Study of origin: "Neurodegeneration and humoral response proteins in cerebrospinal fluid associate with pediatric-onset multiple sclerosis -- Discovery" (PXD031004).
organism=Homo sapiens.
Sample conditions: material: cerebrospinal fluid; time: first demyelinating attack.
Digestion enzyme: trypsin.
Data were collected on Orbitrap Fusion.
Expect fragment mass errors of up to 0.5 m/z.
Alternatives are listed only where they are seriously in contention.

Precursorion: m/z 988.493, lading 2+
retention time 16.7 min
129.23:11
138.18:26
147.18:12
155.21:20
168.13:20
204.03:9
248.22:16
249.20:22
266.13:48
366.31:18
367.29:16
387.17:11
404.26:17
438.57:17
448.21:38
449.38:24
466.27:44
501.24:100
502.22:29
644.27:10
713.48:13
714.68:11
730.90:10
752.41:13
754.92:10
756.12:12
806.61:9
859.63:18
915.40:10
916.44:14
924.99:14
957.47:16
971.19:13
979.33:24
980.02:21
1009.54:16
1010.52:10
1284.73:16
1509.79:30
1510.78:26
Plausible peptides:
1. HQTVPQNTGGKNPDPWAK as its M+1 isotope	90%
Modifications: none
Explained intensity: 56%
Backbone bonds with an ion: 7 of 17
Order not shown by the fragments: H1-Q2, T3-V4, P5-Q6, N7-N12, P13-D14, W16-A17
Ions assigned:
129.23:11 y1-H2O
138.18:26 none
147.18:12 y1
155.21:20 none
168.13:20 none
204.03:9 none
248.22:16 b2-H2O
249.20:22 b2-NH3
266.13:48 b2
366.31:18 none
367.29:16 none
387.17:11 y3-NH3
404.26:17 y3
438.57:17 none
448.21:38 b4-H2O
449.38:24 none
466.27:44 b4
501.24:100 y4
502.22:29 y4 isotope
644.27:10 none
713.48:13 y6
714.68:11 none
730.90:10 none
752.41:13 none
754.92:10 none
756.12:12 none
806.61:9 none
859.63:18 none
915.40:10 none
916.44:14 none
924.99:14 none
957.47:16 none
971.19:13 none
979.33:24 parent-H2O(2+)
980.02:21 none
1009.54:16 none
1010.52:10 none
1284.73:16 y12
1509.79:30 y14
1510.78:26 y14 isotope